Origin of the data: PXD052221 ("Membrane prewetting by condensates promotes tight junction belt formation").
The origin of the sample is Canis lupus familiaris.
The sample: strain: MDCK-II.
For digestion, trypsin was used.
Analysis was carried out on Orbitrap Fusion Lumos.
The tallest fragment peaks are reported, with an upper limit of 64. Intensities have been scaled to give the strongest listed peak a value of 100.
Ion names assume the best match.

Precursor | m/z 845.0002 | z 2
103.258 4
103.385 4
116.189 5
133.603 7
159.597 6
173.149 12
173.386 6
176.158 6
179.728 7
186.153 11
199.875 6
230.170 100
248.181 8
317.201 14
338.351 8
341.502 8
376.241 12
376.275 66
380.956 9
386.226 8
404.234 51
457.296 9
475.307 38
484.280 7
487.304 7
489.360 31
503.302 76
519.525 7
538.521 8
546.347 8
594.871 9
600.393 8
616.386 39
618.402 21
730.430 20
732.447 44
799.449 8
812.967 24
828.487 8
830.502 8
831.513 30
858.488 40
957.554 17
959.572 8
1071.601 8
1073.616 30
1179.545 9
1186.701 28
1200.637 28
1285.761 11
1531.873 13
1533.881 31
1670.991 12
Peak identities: whole tag 230.170, b1 317.201, a2 376.241, y1 376.275, b2-H2O 386.226, b2 404.234, a3 475.307, y2 489.360, b3 503.302, y3-H2O 600.393, b4 616.386, y3 618.402, b5 730.430, y4 732.447, y5 831.513, b6 858.488, b7 957.554, y6 959.572, b8 1071.601, y7 1073.616, y8 1186.701, b9 1200.637, y9 1285.761
Peptide call: (tmt)-SSVINQVNELK(tmt)
ID confidence: near certain
PTMs: a TMT 6/10/11-plex tag on the N-terminus and a TMT 6/10/11-plex tag on K11
Theoretical neutral mass: 1687.9874 Da
Mass error: -0.9 ppm
Share of listed intensity explained: 72%
Species: Canis lupus
Order not fixed by the main ion series: none